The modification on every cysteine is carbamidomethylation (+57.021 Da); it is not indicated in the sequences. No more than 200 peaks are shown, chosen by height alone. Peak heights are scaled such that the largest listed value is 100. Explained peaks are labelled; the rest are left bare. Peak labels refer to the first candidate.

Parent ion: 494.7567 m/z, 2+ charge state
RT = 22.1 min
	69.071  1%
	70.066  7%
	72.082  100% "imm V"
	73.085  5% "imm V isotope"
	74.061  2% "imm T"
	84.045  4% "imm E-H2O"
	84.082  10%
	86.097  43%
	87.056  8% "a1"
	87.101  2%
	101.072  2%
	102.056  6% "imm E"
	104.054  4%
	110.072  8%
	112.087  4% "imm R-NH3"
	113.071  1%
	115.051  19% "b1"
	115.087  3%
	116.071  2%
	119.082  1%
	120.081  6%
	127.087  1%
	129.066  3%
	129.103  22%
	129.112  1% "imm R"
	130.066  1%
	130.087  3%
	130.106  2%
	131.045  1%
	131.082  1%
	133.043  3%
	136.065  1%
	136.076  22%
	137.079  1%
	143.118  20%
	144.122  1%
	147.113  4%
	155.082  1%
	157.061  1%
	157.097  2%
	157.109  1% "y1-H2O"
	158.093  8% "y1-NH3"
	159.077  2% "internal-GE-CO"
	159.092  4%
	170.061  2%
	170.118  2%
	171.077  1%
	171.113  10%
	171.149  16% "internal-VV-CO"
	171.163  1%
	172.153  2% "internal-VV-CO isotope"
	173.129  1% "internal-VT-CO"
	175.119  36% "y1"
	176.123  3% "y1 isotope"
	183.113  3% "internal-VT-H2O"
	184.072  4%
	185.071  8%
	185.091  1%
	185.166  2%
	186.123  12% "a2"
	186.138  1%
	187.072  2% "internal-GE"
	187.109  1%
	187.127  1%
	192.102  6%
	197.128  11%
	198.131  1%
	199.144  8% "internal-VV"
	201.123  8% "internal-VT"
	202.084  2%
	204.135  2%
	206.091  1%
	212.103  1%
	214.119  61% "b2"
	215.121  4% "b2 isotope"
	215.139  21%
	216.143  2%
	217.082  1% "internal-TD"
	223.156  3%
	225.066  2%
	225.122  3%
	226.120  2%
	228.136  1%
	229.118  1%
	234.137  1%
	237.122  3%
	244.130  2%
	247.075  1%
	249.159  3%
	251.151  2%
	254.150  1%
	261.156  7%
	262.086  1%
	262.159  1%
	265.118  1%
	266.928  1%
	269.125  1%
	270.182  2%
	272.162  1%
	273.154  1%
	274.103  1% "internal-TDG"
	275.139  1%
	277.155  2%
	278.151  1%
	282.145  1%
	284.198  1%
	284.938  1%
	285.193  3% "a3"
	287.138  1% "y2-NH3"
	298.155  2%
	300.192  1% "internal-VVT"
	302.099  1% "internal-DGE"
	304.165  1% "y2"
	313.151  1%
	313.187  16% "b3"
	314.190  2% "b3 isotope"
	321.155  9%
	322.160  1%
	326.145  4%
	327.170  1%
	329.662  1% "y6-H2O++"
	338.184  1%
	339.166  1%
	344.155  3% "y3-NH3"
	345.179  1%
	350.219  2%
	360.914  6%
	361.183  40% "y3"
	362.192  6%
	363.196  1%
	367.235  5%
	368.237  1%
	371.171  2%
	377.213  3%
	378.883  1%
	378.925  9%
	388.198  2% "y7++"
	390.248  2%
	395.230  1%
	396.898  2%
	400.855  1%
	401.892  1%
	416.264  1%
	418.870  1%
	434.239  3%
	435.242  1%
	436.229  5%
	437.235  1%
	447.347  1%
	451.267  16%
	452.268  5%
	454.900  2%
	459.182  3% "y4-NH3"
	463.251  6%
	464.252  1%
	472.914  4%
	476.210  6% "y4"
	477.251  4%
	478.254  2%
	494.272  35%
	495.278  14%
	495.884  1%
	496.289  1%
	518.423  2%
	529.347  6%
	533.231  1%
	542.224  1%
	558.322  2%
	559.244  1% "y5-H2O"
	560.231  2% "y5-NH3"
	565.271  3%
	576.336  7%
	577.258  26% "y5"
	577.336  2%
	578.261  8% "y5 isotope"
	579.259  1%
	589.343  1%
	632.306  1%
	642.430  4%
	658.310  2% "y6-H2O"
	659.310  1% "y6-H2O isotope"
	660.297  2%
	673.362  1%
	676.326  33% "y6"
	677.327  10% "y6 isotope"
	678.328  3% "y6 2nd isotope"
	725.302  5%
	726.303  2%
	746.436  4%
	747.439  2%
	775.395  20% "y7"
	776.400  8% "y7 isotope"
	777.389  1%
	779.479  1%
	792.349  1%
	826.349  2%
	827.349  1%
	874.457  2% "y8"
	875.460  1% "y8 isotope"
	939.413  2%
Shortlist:
#1 [Carbamyl]-AVVVTDGER (99%)
Formula: C40H69N13O16
Monoisotopic mass: 987.4985 Da
Mass error: +0.3 ppm
Bonds covered: 8 of 8
Measured neutral mass: 987.499 Da

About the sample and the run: The specimen is from Homo sapiens. The digest was prepared with trypsin. Fragmentation was carried out by HCD.